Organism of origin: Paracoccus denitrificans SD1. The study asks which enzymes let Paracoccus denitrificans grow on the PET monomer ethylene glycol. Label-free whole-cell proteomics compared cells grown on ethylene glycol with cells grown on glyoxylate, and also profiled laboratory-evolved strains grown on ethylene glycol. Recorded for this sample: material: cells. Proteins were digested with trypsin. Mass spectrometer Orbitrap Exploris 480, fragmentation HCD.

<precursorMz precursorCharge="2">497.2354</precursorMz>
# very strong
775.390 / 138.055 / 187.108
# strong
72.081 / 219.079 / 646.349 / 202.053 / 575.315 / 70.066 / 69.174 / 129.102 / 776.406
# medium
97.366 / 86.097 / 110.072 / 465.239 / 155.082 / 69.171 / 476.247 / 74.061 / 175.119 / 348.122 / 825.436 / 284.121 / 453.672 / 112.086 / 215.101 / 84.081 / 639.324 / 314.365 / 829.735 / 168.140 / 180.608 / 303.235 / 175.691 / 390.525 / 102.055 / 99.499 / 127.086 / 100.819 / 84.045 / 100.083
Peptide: AM(+15.99)EAVETAR
ID confidence: 99%
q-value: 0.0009
Peak labels: 72.081 is immonium V, 74.061 is immonium T, 84.045 is immonium E-H2O, 102.055 is immonium E, 112.086 is immonium R-NH3, 155.082 is b(2)-CH4SO, 175.119 is y(1), 219.079 is b(2), 284.121 is b(3)-CH4SO, 348.122 is b(3), 465.239 is parent-CH4SO++, 476.247 is y(4), 575.315 is y(5), 646.349 is y(6), 775.390 is y(7)